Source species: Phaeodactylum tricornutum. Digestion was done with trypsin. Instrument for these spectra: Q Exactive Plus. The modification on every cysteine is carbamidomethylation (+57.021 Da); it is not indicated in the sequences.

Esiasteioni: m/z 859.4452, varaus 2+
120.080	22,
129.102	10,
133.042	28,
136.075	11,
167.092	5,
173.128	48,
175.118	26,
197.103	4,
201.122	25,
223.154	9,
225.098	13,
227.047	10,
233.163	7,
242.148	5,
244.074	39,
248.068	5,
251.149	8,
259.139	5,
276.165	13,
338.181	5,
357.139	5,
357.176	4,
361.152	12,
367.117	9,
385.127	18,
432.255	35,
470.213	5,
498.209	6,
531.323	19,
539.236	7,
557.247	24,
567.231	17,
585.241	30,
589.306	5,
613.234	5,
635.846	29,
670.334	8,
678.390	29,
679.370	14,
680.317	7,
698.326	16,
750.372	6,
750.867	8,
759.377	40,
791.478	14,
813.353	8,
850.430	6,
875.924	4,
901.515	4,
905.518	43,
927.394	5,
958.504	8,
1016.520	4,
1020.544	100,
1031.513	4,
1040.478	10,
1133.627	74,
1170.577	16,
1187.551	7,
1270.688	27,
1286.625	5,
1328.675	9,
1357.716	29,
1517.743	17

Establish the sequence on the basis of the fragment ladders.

The uncharged mass of the precursor at m/z 859.4452 (2+) is 1716.876 Da.

Series: y; read from: C-terminus; start: water plus a proton (19.018):
y1 175.118: +156.100 = R
y2 276.165: +101.047 = T
y(n) 432.255: +156.090 = a gap, perhaps R, or G + V
y(n) 531.323: +99.068 = V
y(n) 678.390: +147.067 = F
y(n) 791.478: +113.088 = L/I
y(n) 905.518: +114.040 = N
y(n) 1020.544: +115.026 = D
y(n) 1133.627: +113.083 = L/I
y(n) 1270.688: +137.061 = H
y(n) 1357.716: +87.028 = S
y(n) 1517.743: +160.027 = C(+57.02)
Last y -> MH+ (whole peptide): 200.14 = unidentified residues

We read the b series from the N-terminus, starting from a proton (1.007):
b2 201.122: +200.115 = a gap, perhaps L/I + S, or T + V
b3 361.152: +160.030 = C(+57.02)
b5 585.241: +224.089 = a gap, perhaps H + S
b6 698.326: +113.085 = L/I
b7 813.353: +115.027 = D
b8 927.394: +114.041 = N
b9 1040.478: +113.084 = L/I
b10 1187.551: +147.073 = F
b11 1286.625: +99.074 = V

Combined: (200.115 Da)CSHLDNLFV(156.090 Da)TR. These steps give only the mass of each gap. Read L as L or I.

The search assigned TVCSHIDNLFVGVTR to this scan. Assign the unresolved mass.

200.115 = TV (calculated 200.116)
156.090 = GV (calculated 156.090)
Its calculated mass is 1716.862 Da, and the precursor gives 1716.876.

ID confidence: highly likely, 90%
Annotated peaks: 120.080 (imm F); 133.042 (imm C(cam)); 173.128 (a2); 175.118 (y1); 197.103 (SH-CO internal); 201.122 (b2); 223.154 (HI-CO internal); 225.098 (SH internal); 248.068 (CS internal); 251.149 (HI internal); 259.139 (y2-NH3); 276.165 (y2); 338.181 (SHI internal); 361.152 (b3); 367.117 (CSH-H2O internal); 385.127 (CSH internal); 432.255 (y4); 498.209 (CSHI internal); 531.323 (y5); 557.247 (a5); 567.231 (b5-H2O); 585.241 (b5); 635.846 (y11^2); 670.334 (a6); 678.390 (y6); 680.317 (b6-H2O); 698.326 (b6); 750.372 (y13-H2O^2); 750.867 (y13-NH3^2); 759.377 (y13^2); 791.478 (y7); 813.353 (b7); 850.430 (p-H2O^2); 905.518 (y8); 927.394 (b8); 1020.544 (y9); 1040.478 (b9); 1133.627 (y10); 1187.551 (b10); 1270.688 (y11); 1286.625 (b11); 1357.716 (y12); 1517.743 (y13)